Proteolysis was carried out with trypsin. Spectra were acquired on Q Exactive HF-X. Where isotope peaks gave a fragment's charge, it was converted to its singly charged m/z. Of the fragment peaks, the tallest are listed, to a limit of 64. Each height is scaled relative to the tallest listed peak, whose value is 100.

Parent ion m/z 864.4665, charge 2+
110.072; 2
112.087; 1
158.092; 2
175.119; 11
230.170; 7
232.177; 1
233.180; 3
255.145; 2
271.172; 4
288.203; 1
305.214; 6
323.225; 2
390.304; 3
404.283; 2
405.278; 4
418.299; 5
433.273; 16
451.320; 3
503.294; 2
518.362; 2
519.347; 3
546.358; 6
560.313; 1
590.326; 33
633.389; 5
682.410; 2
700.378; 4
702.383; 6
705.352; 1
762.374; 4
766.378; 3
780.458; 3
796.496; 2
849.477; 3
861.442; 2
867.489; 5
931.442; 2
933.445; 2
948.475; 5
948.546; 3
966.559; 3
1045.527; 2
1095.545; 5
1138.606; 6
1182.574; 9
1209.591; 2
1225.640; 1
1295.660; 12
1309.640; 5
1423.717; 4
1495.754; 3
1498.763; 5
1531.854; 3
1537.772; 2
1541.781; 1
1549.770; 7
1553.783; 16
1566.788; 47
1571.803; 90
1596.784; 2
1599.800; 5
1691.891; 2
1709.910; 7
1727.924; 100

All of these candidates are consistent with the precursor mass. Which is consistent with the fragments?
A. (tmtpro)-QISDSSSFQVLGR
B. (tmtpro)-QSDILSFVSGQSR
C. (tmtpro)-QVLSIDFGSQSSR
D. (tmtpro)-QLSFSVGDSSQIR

Answer D: (tmtpro)-QLSFSVGDSSQIR.

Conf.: firm, 99%
Fragment ions: y1 = 175.119 | y2 = 288.203 | y4 = 503.294 | y5 = 590.326 | y6 = 705.352 | y7 = 762.374 | y8 = 861.442 | y9 = 948.475 | y10 = 1095.545 | y11 = 1182.574 | y12 = 1295.660 | b1 = 433.273 | b2 = 546.358 | b3 = 633.389 | b4 = 780.458 | b5 = 867.489 | b6 = 966.559 | b8 = 1138.606 | b9 = 1225.640 | y1-NH3 = 158.092 | y9-NH3 = 931.442 | b5-H2O = 849.477 | b6-H2O = 948.546 | a1 = 405.278 | a2 = 518.362 | precursor = 1727.924 | imm(R-NH3) = 112.087 | cleaved tag = 305.214